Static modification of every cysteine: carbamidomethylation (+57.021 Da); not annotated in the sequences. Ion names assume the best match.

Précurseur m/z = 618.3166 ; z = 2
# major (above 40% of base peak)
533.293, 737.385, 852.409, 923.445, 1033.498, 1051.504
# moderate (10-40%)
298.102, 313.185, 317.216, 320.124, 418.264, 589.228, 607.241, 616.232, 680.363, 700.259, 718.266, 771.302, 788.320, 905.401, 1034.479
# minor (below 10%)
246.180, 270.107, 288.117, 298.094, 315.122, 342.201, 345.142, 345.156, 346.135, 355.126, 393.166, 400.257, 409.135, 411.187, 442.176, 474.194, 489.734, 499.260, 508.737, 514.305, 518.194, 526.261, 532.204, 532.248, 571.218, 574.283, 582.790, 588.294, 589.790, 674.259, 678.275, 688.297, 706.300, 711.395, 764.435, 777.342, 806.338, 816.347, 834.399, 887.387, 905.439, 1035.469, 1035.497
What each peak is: 246.180 = y2 +VK, 317.216 = y3 +A, 418.264 = y4 +T, 533.293 = y5 +D, 680.363 = y6 +F, 737.385 = y7 +G, 852.409 = y8 +D, 923.445 = y9 +A, 1051.504 = y10 +Q, 526.261 = y10^2, 582.790 = y11^2 +L, 313.185 = b3 +ALQ, 499.260 = b5 +AD, 400.257 = y4-H2O, 834.399 = y8-H2O, 905.439 = y9-H2O, 1033.498 = y10-H2O, 1034.479 = y10-NH3, 574.283 = y11-NH3^2, 270.107 = int DTA-H2O, 288.117 = int DTA, 320.124 = int DGF
Peptide call: ALQADGFDTAVK
Conf.: almost certain
Elemental formula: C54H86N14O19
Theoretical neutral mass: 1234.6194 Da
Source protein: Ribosomal RNA large subunit methyltransferase J (rlmJ, A0A0H3C6L3)
Residues: 138-149
Measured neutral mass: 1234.619 Da

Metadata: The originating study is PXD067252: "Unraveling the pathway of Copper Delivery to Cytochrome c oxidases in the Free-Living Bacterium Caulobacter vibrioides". Sample source (organism): Caulobacter vibrioides NA1000. Sample conditions: strain: NA1000; material: whole cells. Digestion enzyme: trypsin. The data come from timsTOF Pro.